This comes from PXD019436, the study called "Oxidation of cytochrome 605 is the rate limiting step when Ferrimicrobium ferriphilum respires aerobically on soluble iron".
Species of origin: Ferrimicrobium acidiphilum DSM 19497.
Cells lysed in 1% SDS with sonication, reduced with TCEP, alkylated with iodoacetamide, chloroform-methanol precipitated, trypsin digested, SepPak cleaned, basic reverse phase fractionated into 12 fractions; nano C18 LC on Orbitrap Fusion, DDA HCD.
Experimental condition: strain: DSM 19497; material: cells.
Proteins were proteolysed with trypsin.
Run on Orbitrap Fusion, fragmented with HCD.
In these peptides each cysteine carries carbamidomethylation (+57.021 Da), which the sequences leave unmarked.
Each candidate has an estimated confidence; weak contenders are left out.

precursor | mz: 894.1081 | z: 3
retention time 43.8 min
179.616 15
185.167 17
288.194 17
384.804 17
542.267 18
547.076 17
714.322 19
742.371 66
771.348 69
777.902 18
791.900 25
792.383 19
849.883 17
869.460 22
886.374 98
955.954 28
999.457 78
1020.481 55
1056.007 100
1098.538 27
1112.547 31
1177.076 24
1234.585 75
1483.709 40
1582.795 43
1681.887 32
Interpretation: VLDELAEVLDRDDVVIDGGN[Deamidated]GFYR (high)
Modified residues: deamidation on N20
Calculated monoisotopic mass: 2679.3028 Da
Mass error: -0.1 ppm
Intensity explained: 92%
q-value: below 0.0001
From protein: 6-phosphogluconate dehydrogenase, NADP(+)-dependent, decarboxylating (gndA, A0A0D8FRN7)
Position in protein: 75-98
Species: Ferrimicrobium acidiphilum
Ion assignments: 185.167 is a2 | 542.267 is y4 | 714.322 is y6 | 742.371 is b13^2 | 771.348 is y7 | 791.900 is b14^2 | 792.383 is y14^2 | 849.883 is y15^2 | 869.460 is b8 | 886.374 is y8 | 955.954 is y17^2 | 999.457 is y9 | 1020.481 is y18^2 | 1056.007 is y19^2 | 1098.538 is y10 | 1112.547 is y20^2 | 1177.076 is y21^2 | 1234.585 is y22^2 | 1483.709 is b13 | 1582.795 is b14 | 1681.887 is b15